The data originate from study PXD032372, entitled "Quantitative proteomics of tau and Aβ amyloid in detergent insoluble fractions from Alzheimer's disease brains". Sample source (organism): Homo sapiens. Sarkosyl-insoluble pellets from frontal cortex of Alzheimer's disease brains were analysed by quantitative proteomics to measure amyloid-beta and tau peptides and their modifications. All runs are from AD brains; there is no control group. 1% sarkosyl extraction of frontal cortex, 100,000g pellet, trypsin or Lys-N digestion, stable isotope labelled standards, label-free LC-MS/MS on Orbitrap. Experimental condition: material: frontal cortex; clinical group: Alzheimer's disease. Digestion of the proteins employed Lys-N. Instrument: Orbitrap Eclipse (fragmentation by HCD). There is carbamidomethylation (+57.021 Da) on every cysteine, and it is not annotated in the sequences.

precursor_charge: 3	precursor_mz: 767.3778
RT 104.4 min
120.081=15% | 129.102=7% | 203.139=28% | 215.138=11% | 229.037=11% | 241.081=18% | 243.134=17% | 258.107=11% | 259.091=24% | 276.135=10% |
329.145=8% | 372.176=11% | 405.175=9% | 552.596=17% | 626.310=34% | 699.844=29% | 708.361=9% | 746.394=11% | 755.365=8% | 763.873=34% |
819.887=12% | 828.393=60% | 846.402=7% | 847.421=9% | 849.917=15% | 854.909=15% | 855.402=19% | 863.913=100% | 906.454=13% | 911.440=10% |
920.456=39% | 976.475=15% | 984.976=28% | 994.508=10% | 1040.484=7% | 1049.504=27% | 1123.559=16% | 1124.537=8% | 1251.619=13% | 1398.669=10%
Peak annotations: y2 +LA 203.139, y9 1049.504, b6 746.394, b8 +TF 994.508, b9 +E 1123.559, b10 +Q 1251.619, b10(2+) 626.310, b11 +F 1398.669, b11(2+) 699.844, b12(2+) +Q 763.873, b13(2+) +E 828.393, b14(2+) +A 863.913, b15(2+) +L 920.456, b16(2+) +E 984.976, b12-NH3(2+) 755.365, b13-NH3(2+) 819.887, b14-H2O(2+) 854.909, b14-NH3(2+) 855.402, b17-H2O(2+) 1040.484, int TI 215.138, int EE-H2O 241.081, int LE 243.134, int EQ 258.107, int EE 259.091, int QF 276.135, int QEA 329.145, int LEE 372.176, int FEQ 405.175, imm. F 120.081
Candidates:
1) KSCRTITFEQFQEALEELA, almost certain
Theoretical neutral mass: 2299.1154 Da; Precursor mass error: -1.7 ppm; Backbone bonds with an ion: 11 of 18; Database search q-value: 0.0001; From protein: Tubulin polymerization-promoting protein (TPPP, O94811); Taxon: Homo sapiens; Measured neutral mass: 2299.112 Da; Order not fixed by the main ion series: K1-I6, T7-F8, L18-A19